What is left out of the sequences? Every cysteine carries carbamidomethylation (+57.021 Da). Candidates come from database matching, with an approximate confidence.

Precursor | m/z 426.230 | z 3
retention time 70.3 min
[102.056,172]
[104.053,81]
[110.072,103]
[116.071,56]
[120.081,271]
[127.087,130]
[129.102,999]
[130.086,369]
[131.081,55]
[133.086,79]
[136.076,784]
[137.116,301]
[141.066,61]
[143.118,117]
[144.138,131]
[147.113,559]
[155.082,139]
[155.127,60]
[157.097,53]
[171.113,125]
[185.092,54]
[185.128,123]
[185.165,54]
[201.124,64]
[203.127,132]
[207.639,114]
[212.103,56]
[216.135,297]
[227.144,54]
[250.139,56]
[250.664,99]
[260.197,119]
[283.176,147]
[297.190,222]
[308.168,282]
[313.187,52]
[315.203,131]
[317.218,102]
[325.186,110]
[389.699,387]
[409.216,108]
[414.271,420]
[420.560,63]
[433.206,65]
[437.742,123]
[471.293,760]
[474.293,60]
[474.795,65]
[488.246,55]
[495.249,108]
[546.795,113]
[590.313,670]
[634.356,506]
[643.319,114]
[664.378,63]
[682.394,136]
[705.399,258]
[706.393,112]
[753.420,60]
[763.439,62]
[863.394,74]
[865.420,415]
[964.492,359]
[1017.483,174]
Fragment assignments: 147.113: y1; 260.197: y2; 317.218: y3; 414.271: y4; 207.639: y4++; 471.293: y5; 634.356: y6; 705.399: y7; 865.420: y8; 964.492: y9; 546.795: y10++; 590.313: y11++; 185.092: b2; 313.187: b3; 157.097: b3++; 643.319: b6; 1017.483: b10; 129.102: y1-H2O; 130.086: y1-NH3; 127.087: int GP-CO; 143.118: int GL-CO; 155.082: int GP; 171.113: int GL; 212.103: int GPG; 216.135: int SK; 297.190: int SKV-H2O; 315.203: int SKV; 325.186: int GPGL; 136.076: immonium Y
Plausible peptides:
1. PSKVCAYGPGLK (0.99)
Share of listed intensity explained: 68%; Observed mass: 1275.668 Da; Order not shown by the fragments: none

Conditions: The sample was obtained from Homo sapiens. FFPE tissue protein extraction, FASP digestion, super-SILAC spike-in, SAX fractionation into 6 fractions, LC-MS/MS on Q Exactive. Peptides were fragmented with HCD.